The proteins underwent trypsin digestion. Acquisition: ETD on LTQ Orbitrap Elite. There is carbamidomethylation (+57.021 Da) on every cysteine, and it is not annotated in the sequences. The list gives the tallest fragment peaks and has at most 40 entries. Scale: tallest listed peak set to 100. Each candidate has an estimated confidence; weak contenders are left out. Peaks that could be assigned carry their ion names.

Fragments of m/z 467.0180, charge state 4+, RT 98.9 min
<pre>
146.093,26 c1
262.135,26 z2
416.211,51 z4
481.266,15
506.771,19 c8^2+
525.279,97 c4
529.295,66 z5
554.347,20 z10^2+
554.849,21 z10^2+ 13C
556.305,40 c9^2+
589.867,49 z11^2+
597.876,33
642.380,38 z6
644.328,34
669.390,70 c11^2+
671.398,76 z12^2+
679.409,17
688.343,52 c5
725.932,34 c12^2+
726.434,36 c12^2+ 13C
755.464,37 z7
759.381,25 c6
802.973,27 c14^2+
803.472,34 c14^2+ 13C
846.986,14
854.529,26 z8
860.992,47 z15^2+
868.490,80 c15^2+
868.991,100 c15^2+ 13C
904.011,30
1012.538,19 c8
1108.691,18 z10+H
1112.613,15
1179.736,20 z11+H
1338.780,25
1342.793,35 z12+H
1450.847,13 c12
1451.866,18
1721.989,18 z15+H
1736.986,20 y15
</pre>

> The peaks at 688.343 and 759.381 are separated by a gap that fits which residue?
The gap is 71.038, which matches alanine (A), residue mass 71.037.

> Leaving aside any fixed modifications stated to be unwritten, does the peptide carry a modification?
No, nothing to report.

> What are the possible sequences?
QEIHYARPVIILGPMK
Probability correct: 99%

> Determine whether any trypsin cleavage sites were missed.
There are none.

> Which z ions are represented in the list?
z2, z4, z5, z6, z7, z8, z10, z11, z12 and z15.

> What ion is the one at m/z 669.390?
At m/z 669.390 the ion is c11^2+, which denotes the first 11 residues (QEIHYARPVII), charge 2+.